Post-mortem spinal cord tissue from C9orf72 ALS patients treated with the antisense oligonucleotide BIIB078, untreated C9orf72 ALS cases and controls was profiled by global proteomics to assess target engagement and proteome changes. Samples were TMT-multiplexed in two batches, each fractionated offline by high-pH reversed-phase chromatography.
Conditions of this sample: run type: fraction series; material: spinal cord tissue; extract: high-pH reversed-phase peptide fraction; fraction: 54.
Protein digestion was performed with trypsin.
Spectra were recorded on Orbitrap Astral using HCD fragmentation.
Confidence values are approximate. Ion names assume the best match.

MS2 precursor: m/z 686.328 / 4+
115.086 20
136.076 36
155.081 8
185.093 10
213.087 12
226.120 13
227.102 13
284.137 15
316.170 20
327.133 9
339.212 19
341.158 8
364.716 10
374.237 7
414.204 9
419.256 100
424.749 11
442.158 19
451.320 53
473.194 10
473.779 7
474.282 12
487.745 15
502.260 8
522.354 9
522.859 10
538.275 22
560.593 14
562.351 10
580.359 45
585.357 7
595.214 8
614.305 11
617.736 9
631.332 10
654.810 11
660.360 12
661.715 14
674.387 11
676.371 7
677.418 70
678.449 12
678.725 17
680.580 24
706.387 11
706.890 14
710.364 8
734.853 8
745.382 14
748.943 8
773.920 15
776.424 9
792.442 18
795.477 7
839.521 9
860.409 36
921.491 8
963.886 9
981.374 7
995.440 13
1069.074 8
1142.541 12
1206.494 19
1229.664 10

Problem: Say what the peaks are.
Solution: [(451.320, "y1"), (580.359, "y2"), (677.418, "y3"), (339.212, "y3++"), (792.442, "y4"), (419.256, "b1"), (631.332, "b3"), (745.382, "b4"), (860.409, "b5"), (1142.541, "b8"), (562.351, "y2-H2O"), (614.305, "b3-NH3"), (155.081, "int GP"), (185.093, "int PD-CO"), (213.087, "int PD"), (226.120, "int PQ"), (227.102, "int PE"), (284.137, "int PW"), (341.158, "int GPW"), (442.158, "int PDND"), (136.076, "Imm-Y")]

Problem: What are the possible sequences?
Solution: [TMTpro]-NPDNDPQGPWC[Carbamidomethyl]YTTDPEK[TMTpro] (confidence 99%)

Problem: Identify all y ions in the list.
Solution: y1, y2, y3 and y4.

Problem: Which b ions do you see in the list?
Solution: b1, b3, b4, b5 and b8.